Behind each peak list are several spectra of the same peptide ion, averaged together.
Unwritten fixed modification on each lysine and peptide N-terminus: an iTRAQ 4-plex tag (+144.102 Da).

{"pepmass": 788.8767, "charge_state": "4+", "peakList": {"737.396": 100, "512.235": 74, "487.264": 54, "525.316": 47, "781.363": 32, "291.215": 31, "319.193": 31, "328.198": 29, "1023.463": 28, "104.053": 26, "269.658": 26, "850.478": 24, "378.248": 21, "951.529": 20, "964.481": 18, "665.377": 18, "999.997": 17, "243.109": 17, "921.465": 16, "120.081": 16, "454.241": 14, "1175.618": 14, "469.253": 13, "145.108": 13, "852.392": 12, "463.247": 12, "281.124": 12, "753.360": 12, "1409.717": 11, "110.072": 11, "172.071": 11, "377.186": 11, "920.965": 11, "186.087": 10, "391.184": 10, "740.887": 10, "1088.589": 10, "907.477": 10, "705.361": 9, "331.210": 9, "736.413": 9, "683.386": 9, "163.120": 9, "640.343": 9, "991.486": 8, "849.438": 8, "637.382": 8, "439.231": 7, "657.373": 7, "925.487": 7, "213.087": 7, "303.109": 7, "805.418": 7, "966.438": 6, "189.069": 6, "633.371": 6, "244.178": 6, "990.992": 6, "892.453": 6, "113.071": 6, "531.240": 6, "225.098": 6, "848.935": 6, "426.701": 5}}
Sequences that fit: {"VSSS(ph)PVANGMASGSSTVSFSHTLPDFSK": "75%", "VSS(ph)SPVANGMASGSSTVSFSHTLPDFSK": "20%"}
Protein: Tensin-1 (Tns1, E9Q0S6)
Protein positions: 1565-1592
Protein's organism: Mus musculus
Peak annotations for the first candidate: {"imm(M)": 104.053, "imm(H)": 110.072, "imm(F)": 120.081, "whole tag": 145.108, "internal NG": 172.071, "internal AN": 186.087, "internal GM": 189.069, "internal PD": 213.087, "internal SH": 225.098, "internal ANG": 243.109, "b1": 244.178, "y1": 291.215, "internal NGM": 303.109, "b2": 331.210, "y2": 378.248, "internal SHTL": 439.231, "b4-H3PO4": 487.264, "y3": 525.316, "y4": 640.343, "b6-H3PO4": 683.386, "y11²⁺": 705.361, "y5": 737.396, "a6": 753.360, "b6": 781.363, "y13²⁺": 805.418, "y14²⁺": 848.935, "y14²⁺ isotope": 849.438, "y6": 850.478, "b7": 852.392, "y15²⁺": 892.453, "y16²⁺": 920.965, "y16²⁺ isotope": 921.465, "b9-H3PO4": 925.487, "y7": 951.529, "y17²⁺": 964.481, "b8": 966.438, "y18-H2O²⁺": 990.992, "y18-NH3²⁺": 991.486, "y18²⁺": 999.997, "b9": 1023.463, "y8": 1088.589, "y9": 1175.618, "y11": 1409.717}

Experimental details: The sample analysed here came from Mus musculus. Fragmentation: HCD.